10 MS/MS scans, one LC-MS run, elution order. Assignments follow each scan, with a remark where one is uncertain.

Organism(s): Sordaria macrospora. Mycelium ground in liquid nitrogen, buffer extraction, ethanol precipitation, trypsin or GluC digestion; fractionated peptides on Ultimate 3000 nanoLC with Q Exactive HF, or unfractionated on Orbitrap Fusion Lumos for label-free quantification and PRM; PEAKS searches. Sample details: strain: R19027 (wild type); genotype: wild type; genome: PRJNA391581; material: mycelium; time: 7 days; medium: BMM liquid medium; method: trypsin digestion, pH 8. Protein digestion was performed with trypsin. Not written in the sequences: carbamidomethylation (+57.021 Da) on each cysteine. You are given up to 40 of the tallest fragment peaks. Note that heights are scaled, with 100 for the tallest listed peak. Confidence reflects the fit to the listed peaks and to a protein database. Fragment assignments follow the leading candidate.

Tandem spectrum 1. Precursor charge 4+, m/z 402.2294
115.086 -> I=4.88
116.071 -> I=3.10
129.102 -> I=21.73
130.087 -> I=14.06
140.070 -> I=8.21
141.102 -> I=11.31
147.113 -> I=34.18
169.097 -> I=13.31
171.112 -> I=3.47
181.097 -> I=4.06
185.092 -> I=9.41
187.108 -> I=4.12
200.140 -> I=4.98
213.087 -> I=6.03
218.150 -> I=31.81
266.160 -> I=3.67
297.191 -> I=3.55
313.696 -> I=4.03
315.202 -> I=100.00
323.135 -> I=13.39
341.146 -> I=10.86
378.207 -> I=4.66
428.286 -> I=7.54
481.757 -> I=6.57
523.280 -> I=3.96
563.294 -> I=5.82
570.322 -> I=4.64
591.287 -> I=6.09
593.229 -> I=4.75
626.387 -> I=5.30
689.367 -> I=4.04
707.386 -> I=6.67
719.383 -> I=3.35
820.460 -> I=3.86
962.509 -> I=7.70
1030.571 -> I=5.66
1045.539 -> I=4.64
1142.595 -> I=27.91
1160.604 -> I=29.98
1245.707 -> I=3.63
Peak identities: y1 +K 147.11; y2 +A 218.15; y3 +P 315.20; y4 +L 428.29; y6 +PT 626.39; y6(2+) 313.70; y1-H2O 129.10; y1-NH3 130.09; y2-H2O 200.14; y3-H2O 297.19; b2-H2O 213.09; b3-H2O 341.15; b5-H2O 591.29; b6-H2O 719.38; b8-H2O 962.51; b8-H2O(2+) 481.76; b10-H2O 1160.60; int PA-CO 141.10; int PA 169.10; int HK 266.16
Peptide: ETQLHKKDPTLPAK 90%

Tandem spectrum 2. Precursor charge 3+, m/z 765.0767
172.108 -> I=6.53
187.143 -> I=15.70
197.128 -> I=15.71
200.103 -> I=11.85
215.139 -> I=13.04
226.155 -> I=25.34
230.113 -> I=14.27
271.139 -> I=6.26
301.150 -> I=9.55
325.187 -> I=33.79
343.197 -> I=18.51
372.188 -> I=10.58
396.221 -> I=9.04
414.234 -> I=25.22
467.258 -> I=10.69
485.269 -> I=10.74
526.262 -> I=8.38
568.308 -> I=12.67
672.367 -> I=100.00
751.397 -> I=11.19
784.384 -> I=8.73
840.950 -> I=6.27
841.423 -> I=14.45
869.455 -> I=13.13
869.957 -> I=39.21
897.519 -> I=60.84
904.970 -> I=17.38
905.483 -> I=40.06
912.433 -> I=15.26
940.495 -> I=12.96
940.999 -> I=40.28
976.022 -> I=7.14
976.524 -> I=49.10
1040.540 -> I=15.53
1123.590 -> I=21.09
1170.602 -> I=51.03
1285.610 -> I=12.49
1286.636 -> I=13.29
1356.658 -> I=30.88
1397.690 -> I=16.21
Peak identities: y6 672.37; y8 +PK 897.52; y11 +GSE 1170.60; y13 +AD 1356.66; y16(2+) +PVK 840.95; y17(2+) +G 869.46; y18(2+) +A 904.97; y19(2+) +A 940.50; y20(2+) +A 976.02; b2 +LT 215.14; b3 +Q 343.20; b4 +A 414.23; b5 +A 485.27; b12 1123.59; b2-H2O 197.13; b3-H2O 325.19; b4-H2O 396.22; b5-H2O 467.26; a2 187.14; int QA-CO 172.11; int QA 200.10; int PK 226.16; int TQ 230.11; int QAA 271.14; int TQA 301.15; int TQAA 372.19; int PSNQV 526.26; int PVKADG 568.31
Peptide: LTQAAAGPVKADGSEPKPSNQVK 90%

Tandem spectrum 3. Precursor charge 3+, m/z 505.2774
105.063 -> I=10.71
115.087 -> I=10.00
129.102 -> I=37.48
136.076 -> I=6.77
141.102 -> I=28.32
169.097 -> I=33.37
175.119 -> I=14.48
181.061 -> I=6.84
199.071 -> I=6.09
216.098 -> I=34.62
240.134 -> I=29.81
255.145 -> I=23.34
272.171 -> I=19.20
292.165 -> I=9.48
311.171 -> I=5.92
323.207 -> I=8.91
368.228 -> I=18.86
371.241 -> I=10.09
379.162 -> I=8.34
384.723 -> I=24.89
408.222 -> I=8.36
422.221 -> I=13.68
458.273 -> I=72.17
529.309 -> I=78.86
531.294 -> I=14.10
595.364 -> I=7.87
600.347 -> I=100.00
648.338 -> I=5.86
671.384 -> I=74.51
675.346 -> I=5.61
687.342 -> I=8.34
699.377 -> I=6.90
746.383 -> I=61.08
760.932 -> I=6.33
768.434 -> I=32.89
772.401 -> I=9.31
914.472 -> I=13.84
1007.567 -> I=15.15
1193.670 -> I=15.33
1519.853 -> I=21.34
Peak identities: y1 +R 175.12; y2 +P 272.17; y3 +V 371.24; y4 +S 458.27; y5 +A 529.31; y6 +A 600.35; y7 +A 671.38; y8 +P 768.43; y8(2+) 384.72; y11 +PAA 1007.57; b2 +SQ 216.10; b3 +Y 379.16; b6 +KPA 675.35; b7 +A 746.38; b8(2+) +P 422.22; b9 +A 914.47; y2-NH3 255.15; y6-NH3(2+) 292.17; b2-NH3 199.07; int PA-CO 141.10; int PA 169.10; int PAA 240.13; int AAPA 311.17; int KPAA 368.23; int PAAPA 408.22; immonium Y 136.08
Peptide: SQYKPAAPAAASVPR 99%

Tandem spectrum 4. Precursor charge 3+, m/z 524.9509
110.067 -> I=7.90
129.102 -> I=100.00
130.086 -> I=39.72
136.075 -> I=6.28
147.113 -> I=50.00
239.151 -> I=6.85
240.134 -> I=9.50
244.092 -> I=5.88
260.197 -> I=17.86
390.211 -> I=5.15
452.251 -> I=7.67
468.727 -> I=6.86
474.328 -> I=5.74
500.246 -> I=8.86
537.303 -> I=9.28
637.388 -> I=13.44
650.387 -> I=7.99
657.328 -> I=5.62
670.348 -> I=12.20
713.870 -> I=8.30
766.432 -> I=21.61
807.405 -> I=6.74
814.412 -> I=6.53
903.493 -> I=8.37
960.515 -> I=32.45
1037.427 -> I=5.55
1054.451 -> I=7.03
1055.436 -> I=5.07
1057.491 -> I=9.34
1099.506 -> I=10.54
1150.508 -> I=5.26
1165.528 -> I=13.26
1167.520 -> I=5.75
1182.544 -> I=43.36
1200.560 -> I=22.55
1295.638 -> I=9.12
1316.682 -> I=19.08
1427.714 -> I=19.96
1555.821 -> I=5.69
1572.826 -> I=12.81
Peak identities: y1 +K 147.11; y2 +I 260.20; y4 +TL 474.33; y5 +Y 637.39; y6 +E 766.43; y7 +H 903.49; y7(2+) 452.25; y8 +G 960.52; y9(2+) +I 537.30; y12 +GGE 1316.68; b5 500.25; b7 +IG 670.35; b8 +H 807.41; b9(2+) +E 468.73; b10 +Y 1099.51; b11 +T 1200.56; b12(2+) +L 657.33; b13(2+) +I 713.87; y1-H2O 129.10; y1-NH3 130.09; y13-NH3 1427.71; b2-H2O 239.15; b2-NH3 240.13; b11-H2O 1182.54; b12-H2O 1295.64; prec 1572.83; int GGE 244.09; immonium Y 136.08
Peptide: KQGGEIGHEYTLIK 99%

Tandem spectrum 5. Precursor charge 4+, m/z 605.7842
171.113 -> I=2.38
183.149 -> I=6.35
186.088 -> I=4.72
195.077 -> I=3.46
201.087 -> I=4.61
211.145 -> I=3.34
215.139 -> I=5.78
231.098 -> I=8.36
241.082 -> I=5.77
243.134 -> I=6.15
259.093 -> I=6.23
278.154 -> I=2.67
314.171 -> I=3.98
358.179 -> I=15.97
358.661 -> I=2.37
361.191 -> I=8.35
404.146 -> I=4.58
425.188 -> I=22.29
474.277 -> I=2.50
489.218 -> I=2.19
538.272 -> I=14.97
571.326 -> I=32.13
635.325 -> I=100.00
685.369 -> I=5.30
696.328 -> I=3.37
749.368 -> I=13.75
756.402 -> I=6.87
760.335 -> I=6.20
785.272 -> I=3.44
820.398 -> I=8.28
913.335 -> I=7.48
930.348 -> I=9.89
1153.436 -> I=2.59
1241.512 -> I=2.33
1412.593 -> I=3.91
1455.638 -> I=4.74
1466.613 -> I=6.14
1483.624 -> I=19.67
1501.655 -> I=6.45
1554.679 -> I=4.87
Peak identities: y2 +MK 278.15; y3 +M[Oxidation] 425.19; y4 +I 538.27; y5 +P 635.33; y6 +N 749.37; y7 +A 820.40; b2 +EE 259.09; b12 1501.66; y3-CH4SO 361.19; y4-CH4SO 474.28; y5-CH4SO 571.33; y6-CH4SO 685.37; y7-CH4SO 756.40; b2-H2O 241.08; b3-H2O 404.15; b6-H2O 785.27; b7-H2O 913.34; b11-H2O 1412.59; b12-H2O 1483.62; a2 231.10; int AV 171.11; int PI-CO 183.15; int AN 186.09; int EA 201.09; int PI 211.15; int EL-CO 215.14; int EL 243.13; int LEA 314.17; int PIM[Oxidation] 358.18; int PIM[Oxidation]M 489.22
Peptide: EEYEDHQKELEAVANPIM[Oxidation]MK 75%; else EEYEDHQKELEAVANPIMM[Oxidation]K 15%
The peaks do not settle the modification site.

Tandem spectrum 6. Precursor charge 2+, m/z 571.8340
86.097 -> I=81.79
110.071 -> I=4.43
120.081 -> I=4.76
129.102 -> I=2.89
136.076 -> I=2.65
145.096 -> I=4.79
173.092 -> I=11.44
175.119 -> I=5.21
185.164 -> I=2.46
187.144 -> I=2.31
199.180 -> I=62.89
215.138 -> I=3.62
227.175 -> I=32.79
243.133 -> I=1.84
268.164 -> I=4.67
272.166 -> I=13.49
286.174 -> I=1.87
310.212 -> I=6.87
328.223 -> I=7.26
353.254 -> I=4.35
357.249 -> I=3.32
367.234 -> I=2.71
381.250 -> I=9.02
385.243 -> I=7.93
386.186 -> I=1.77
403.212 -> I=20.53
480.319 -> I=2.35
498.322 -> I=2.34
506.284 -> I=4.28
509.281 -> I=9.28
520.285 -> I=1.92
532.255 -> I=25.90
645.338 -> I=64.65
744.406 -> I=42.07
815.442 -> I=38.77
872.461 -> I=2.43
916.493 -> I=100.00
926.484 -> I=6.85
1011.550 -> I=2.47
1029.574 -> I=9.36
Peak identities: y1 +R 175.12; y3 +MP 403.21; y4 +E 532.26; y5 +L 645.34; y6 +V 744.41; y7 +A 815.44; y8 +T 916.49; y9 +L 1029.57; b2 +IL 227.18; b3 +T 328.22; y3-NH3 386.19; y9-H2O(2+) 506.28; b3-H2O 310.21; b4-H2O 381.25; b5-H2O 480.32; a2 199.18; int TA-CO 145.10; int TA 173.09; int LT-CO 187.14; int LT 215.14; int LE 243.13; int LTA-H2O 268.16; int LTA 286.17; int LTAV 385.24; immonium L/I 86.10
Peptide: ILTAVLEMPR 99%

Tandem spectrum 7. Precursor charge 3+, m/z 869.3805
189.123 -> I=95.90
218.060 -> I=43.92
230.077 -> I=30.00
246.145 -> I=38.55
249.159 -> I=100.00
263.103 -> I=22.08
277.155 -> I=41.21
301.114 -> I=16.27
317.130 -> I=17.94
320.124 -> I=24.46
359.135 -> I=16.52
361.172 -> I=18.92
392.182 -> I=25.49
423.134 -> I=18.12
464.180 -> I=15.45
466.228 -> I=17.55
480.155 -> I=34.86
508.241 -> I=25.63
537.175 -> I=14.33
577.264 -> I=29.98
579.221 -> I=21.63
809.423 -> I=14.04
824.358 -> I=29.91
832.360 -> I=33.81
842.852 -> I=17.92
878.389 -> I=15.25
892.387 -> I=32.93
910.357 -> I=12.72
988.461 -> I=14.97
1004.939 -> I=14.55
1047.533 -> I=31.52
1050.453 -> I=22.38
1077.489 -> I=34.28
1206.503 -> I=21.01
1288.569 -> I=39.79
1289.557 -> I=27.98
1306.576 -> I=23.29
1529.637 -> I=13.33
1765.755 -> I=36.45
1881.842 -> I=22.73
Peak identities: y2 +GL 189.12; y3 +G 246.15; y4 +D 361.17; y5 +F 508.24; y8 +VGC 824.36; b2 +YL 277.16; b3 +D 392.18; b5 +GQ 577.26; b8 +GM[Oxidation]E 910.36; b13 1529.64; b17 1881.84; b16-NH3 1765.76; a2 249.16; int GC 218.06; int DGG 230.08; int FD 263.10; int DGQ 301.11; int VGC 317.13; int FDG 320.12; int CFD 423.13; int YGQD 464.18; int GCFD 480.16
Peptide: YLDGQGM[Oxidation]EYGQDRPGVVGCFDGGL 90%

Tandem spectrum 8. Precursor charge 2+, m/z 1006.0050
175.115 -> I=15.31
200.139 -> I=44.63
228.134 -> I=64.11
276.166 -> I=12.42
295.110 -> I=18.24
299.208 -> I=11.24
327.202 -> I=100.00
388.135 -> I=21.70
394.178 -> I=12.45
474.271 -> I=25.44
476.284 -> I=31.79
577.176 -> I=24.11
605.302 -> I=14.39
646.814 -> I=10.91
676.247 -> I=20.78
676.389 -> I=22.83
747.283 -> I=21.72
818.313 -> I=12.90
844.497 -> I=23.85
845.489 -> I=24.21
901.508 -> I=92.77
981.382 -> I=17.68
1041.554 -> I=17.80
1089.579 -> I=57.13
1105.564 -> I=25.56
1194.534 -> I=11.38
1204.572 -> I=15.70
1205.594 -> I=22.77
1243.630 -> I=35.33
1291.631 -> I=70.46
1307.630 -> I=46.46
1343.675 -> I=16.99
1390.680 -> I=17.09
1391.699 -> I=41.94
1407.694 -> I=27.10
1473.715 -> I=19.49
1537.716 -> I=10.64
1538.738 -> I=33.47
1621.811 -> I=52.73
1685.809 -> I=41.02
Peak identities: y2 +TR 276.17; y4 +SL 476.28; y6 +SL 676.39; y8 +PA 844.50; y9 +G 901.51; y11 +GM 1089.58; y13 +SD 1291.63; y14 +V 1390.68; y15 +M[Oxidation] 1537.72; b2 +NL 228.13; b3 +V 327.20; b4 +F 474.27; a2 200.14; a3 299.21; int FM[Oxidation] 295.11; int VFM[Oxidation] 394.18
Peptide: NLVFM[Oxidation]VSDGMGPASLSLTR 80%; else NLVFMVSDGM[Oxidation]GPASLSLTR 20%
The peaks do not settle the modification site.

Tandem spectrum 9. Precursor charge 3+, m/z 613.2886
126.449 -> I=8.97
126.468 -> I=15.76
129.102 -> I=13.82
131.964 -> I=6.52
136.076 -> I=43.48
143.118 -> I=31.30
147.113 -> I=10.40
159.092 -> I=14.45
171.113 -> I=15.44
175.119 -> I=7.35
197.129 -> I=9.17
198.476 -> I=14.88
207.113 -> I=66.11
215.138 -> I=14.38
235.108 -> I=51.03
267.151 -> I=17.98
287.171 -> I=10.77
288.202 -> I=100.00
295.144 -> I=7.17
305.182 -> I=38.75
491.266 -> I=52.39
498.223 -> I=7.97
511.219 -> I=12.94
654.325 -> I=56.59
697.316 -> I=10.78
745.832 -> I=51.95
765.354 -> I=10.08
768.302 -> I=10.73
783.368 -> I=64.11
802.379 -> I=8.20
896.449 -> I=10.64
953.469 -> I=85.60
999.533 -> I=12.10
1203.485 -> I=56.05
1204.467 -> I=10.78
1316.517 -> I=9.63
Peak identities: y1 +K 147.11; y3 +GT 305.18; y4 +W 491.27; y5 +Y 654.33; y6 +E 783.37; y7 +L 896.45; y8 +G 953.47; b2 +FF 295.14; b4 +TD 511.22; y1-H2O 129.10; y3-H2O 287.17; y6-H2O 765.35; b7-H2O 768.30; a2 267.15; int GL-CO 143.12; int GL 171.11; immonium Y 136.08; immonium W 159.09
Peptide: FFTDMSGVGLEYWGTK 99%

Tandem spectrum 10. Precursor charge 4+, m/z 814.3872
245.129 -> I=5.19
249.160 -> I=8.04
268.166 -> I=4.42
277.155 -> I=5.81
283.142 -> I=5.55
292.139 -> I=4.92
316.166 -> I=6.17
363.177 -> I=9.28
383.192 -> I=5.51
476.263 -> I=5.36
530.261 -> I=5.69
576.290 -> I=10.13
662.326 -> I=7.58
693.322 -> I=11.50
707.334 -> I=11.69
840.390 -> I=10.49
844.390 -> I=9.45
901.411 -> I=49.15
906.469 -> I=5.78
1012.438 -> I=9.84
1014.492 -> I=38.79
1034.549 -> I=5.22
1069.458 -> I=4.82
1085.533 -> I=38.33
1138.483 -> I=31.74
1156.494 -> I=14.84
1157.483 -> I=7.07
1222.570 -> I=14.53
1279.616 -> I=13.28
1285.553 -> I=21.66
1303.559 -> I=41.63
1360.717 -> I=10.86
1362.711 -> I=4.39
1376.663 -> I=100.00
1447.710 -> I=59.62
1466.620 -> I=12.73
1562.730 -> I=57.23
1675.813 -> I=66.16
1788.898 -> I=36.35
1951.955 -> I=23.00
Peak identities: y5 576.29; y6 +M 707.33; y7 +H 844.39; y8 +G 901.41; y9 +I 1014.49; y10 +A 1085.53; y12 +GH 1279.62; y13 +P 1376.66; y14 +A 1447.71; y15 +D 1562.73; y16 +L 1675.81; y17 +L 1788.90; y18 +Y 1951.96; b2 +FP 245.13; b3 +A 316.17; b5 +VD 530.26; b6 +Y 693.32; b7 +F 840.39; b9 +GD 1012.44; b10 +G 1069.46; b11 +S 1156.49; b12 +F 1303.56; b13 +Y 1466.62; b11-H2O 1138.48; b12-H2O 1285.55; int YL-CO 249.16; int PAV 268.17; int YL 277.16; int PGH 292.14; int APGH 363.18; int PAVD 383.19; int PGHAI 476.26
Peptide: FPAVDYFGDGSFYLLDAPGHAIGHMCGLAR 95%